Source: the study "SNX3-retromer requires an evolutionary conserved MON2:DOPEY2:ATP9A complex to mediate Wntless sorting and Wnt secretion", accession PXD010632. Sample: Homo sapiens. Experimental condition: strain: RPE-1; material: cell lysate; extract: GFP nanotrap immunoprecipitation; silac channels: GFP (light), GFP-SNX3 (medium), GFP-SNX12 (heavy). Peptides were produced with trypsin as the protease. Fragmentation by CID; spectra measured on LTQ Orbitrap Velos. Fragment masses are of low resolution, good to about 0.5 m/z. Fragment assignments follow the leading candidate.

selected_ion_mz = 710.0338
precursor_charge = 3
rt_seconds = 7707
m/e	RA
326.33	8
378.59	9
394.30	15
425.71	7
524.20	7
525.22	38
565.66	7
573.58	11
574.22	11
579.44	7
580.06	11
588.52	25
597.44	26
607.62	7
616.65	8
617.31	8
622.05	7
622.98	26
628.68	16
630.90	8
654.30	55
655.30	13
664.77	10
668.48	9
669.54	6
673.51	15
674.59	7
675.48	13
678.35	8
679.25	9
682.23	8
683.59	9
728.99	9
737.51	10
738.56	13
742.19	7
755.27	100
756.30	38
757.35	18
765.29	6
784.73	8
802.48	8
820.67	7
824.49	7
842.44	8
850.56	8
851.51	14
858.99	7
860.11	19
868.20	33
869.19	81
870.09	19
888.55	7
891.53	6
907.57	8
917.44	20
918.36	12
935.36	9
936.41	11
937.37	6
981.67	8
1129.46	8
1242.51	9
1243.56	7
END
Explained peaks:
mz,ion
394.30,y3+ +VNR[+6.0201]
525.22,y4+ +M
654.30,y5+ +E
755.27,y6+ +T
981.67,y8+ +LL
597.44,y10++ +PD
820.67,y13++ +QK[+4.0251]W
869.19,y14++ +P
628.68,y15+++ +F
617.31,b5+
935.36,b7+ +K[+4.0251]W
574.22,b9++ +PD
630.90,b10++ +L
802.48,b13++ +LTE
1129.46,b9-H2O+
1242.51,b10-H2O+
678.35,b11-H2O++
728.99,b12-H2O++
858.99,b14-H2O++
868.20,b14++ or y7+
917.44,b15++ or b7-H2O+
655.30,y5+ 13C
756.30,y6+ 13C
First choice: EDFPQK[+4.0251]WPDLLTEMVNR[+6.0201]
Chance of being right: 99%
Modified residues: a SILAC label on K6 and a heavy SILAC label on R17
Formula: C89[13C]6H140[2H]4N24O29S
Backbone bonds with an ion: 11 of 16
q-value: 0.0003
Source protein: Exportin-2 (CSE1L, P55060)
Taxon: Homo sapiens